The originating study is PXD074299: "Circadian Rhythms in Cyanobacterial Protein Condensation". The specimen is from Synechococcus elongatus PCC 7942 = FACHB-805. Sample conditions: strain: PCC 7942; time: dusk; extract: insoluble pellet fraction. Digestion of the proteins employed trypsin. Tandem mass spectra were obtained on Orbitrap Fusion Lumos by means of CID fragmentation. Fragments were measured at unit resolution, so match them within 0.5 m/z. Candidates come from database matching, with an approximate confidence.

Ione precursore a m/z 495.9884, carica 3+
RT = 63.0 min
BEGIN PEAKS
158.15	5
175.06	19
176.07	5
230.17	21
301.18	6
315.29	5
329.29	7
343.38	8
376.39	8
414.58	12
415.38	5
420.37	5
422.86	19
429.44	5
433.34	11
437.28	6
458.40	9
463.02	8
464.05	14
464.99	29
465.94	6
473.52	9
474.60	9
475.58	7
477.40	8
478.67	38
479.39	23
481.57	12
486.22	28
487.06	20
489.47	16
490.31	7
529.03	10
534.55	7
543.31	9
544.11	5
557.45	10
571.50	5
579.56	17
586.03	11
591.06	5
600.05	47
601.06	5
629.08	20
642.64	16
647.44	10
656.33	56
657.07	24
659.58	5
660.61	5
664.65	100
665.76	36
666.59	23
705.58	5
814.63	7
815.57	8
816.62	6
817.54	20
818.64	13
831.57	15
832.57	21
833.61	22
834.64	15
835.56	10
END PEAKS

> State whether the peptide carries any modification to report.
Yes, as follows: a TMT 6/10/11-plex tag on the N-terminus and a TMT 6/10/11-plex tag on K4.

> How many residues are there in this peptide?
The peptide has 10 residues.

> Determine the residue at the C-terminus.
Arginine [R].

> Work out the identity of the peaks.
y1	175.06
y8^2	529.03
y9^2	579.56
b1	329.29
b4^2	422.86
b7^2	543.31
b8^2	600.05
b9^2	656.33
b9-18^2	647.44
a1	301.18

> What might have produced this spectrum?
1. (tmt)-VTGK(tmt)PGSLLR, probability 0.98

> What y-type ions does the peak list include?
y1, y8 and y9.